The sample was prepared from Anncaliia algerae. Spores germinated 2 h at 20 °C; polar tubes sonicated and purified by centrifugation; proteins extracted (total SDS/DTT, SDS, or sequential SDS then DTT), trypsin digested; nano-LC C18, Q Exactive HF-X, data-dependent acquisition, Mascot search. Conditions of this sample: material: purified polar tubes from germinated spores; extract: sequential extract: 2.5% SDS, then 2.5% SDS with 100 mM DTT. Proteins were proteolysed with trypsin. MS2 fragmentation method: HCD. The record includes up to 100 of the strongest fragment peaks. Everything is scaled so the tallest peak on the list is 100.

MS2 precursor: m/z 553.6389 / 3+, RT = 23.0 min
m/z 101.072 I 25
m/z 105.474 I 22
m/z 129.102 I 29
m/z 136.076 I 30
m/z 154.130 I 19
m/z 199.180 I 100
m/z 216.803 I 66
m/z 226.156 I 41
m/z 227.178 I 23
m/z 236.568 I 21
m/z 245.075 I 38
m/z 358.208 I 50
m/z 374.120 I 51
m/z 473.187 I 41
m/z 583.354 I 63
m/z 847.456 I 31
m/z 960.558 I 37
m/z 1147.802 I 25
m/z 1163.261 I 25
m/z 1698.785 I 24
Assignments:
mz,ion
358.208,y3 +PNK
583.354,y5 +PK
847.456,y7 +YT
960.558,y8 +I
227.178,b2 +LL
129.102,y1-H2O
199.180,a2
226.156,internal PK
245.075,internal DE
374.120,internal DEE
473.187,internal DEEV
136.076,Y immonium
Likeliest peptide: LLDEEVIYTPKPNK 90%
Molecular formula: C76H123N17O24
Calculated mass: 1657.8927 Da
Precursor mass error: +1.3 ppm
Share of listed intensity explained: 70%
Organism: Anncaliia algerae
Observed mass: 1657.895 Da